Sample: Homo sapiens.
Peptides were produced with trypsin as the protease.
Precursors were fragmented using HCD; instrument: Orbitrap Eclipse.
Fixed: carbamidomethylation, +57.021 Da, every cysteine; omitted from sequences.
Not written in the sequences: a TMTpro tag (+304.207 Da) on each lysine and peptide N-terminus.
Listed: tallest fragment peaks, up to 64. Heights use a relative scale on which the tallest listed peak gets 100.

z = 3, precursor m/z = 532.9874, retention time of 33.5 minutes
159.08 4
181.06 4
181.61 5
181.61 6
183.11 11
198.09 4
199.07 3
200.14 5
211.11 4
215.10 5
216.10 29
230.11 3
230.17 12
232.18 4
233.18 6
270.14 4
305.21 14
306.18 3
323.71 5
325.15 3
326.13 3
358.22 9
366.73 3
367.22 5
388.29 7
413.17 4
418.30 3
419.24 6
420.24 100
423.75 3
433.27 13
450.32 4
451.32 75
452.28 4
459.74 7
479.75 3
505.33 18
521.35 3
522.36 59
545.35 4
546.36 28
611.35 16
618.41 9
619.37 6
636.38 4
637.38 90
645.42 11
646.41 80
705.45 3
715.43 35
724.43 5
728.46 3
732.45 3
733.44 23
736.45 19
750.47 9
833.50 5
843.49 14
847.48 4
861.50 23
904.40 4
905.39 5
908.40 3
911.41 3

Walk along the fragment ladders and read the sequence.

The precursor m/z of 532.9874 at charge 3+ translates to a neutral mass of 1595.940 Da.

y series, read from the C-terminus, starting from water plus a proton (19.018):
y1 451.32: +432.30 = K(+304.21)
y2 522.36: +71.04 = A
y3 637.38: +115.02 = D
y4 736.45: +99.07 = V
Between the last y ion and the whole peptide (MH+): 860.50 = a gap that this step does not resolve

Series: b; read from: N-terminus; start: a proton (1.007):
b1 420.24: +419.23 = D with the terminal +304.21
b3 646.41: +226.17 = tentatively L/I + L/I
b4 733.44: +87.03 = S
b5 861.50: +128.06 = Q

These singly charged ions give only part of the sequence: D{226.17}SQVDAK.

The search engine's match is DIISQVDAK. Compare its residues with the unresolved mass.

226.17: II, 226.168 by calculation
The peptide's calculated mass is 1595.938 Da.

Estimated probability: 0.99
Explained peaks: 198.09 (int SQ-18); 215.10 (int VD); 216.10 (int SQ); 305.21 (whole tag); 420.24 (b1); 423.75 (y5-18^2+); 451.32 (y1); 505.33 (a2); 522.36 (y2); 618.41 (a3); 619.37 (y3-18); 637.38 (y3); 646.41 (b3); 705.45 (a4); 715.43 (b4-18); 733.44 (b4); 736.45 (y4); 833.50 (a5); 843.49 (b5-18); 847.48 (y5-17); 861.50 (b5)